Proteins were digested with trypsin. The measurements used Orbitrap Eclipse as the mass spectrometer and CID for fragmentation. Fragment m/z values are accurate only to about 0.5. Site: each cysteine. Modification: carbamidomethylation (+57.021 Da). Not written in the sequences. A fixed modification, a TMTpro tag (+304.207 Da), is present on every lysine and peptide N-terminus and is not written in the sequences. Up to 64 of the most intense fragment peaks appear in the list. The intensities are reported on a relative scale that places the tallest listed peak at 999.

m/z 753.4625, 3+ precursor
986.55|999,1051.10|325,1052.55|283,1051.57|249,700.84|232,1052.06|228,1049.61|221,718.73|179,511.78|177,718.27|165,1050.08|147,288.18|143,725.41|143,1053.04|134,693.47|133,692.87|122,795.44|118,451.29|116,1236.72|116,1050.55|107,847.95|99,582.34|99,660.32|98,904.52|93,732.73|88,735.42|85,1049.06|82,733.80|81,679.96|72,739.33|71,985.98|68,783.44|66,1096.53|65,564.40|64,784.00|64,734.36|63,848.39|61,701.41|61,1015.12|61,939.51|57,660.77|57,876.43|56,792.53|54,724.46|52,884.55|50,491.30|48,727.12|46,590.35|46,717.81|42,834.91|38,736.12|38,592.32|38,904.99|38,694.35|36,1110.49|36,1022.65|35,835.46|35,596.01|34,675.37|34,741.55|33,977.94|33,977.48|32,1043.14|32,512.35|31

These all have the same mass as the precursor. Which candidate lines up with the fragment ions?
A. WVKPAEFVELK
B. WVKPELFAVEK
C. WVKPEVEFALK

A, sequence WVKPAEFVELK. The b and y ions that match come to 18 for A, 9 for B and 12 for C.

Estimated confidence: firm, 99%
Fragment matches:
* 451.29 = y1
* 564.40 = y2
* 693.47 = y3
* 792.53 = y4
* 939.51 = y5
* 1236.72 = y8
* 884.55 = y10^2+
* 491.30 = b1
* 590.35 = b2
* 1022.65 = b3
* 511.78 = b3^2+
* 596.01 = b5^2+
* 660.32 = b6^2+
* 783.44 = b8^2+
* 847.95 = b9^2+
* 904.52 = b10^2+
* 675.37 = y3-H2O
* 1051.57 = y6-NH3
* 725.41 = b7-NH3^2+ or b7-H2O^2+
* 694.35 = y3 iso1